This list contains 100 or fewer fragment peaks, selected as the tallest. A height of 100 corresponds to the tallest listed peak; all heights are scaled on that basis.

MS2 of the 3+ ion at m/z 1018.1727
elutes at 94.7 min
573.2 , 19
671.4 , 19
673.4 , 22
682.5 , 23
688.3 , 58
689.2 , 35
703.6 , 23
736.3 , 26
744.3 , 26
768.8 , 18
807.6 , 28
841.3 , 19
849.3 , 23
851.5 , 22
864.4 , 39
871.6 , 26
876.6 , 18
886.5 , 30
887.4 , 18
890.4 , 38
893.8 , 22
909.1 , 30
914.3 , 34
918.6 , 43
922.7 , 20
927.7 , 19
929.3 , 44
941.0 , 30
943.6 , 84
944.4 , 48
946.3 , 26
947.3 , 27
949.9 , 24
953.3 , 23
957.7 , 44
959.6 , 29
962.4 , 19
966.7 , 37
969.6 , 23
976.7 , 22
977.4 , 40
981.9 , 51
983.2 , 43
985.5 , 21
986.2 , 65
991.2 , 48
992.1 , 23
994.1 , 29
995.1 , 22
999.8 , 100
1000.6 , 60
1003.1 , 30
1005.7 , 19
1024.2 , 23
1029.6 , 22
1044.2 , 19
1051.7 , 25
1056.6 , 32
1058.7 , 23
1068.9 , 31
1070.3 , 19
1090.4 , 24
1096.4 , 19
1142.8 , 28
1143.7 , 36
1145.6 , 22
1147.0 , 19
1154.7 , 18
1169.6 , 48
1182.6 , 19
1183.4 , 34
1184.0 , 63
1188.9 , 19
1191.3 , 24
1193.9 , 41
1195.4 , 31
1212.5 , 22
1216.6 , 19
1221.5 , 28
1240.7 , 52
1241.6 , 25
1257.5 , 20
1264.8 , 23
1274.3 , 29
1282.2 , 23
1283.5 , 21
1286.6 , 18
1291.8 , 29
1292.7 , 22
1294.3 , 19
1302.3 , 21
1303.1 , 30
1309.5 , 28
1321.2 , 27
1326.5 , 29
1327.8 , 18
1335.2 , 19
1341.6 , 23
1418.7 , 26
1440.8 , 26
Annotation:
y7: 673.4
y10 +AAA: 886.5
y11 +G: 943.6
y12 +L: 1056.6
y13 +L: 1169.6
y17 2+: 807.6
y18 2+ +I: 864.4
y22 2+: 1070.3
y24 2+ +PE: 1183.4
y25 2+ +D: 1240.7
b5: 573.2
b6 +D: 688.3
b8 +PE: 914.3
b12: 1326.5
y10 isotope: 887.4
y11 isotope: 944.4
Rank 1: GTEWVDPEDPTVIAEN(deam)ELLGAAAAIEAAAK (0.80)

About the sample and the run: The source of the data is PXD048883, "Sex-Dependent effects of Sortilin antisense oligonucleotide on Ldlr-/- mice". The sample comes from Mus musculus. Protease for the digest: trypsin. The measurements used Orbitrap Fusion Lumos as the mass spectrometer and CID for fragmentation. Fragment masses are of low resolution, good to about 0.5 m/z.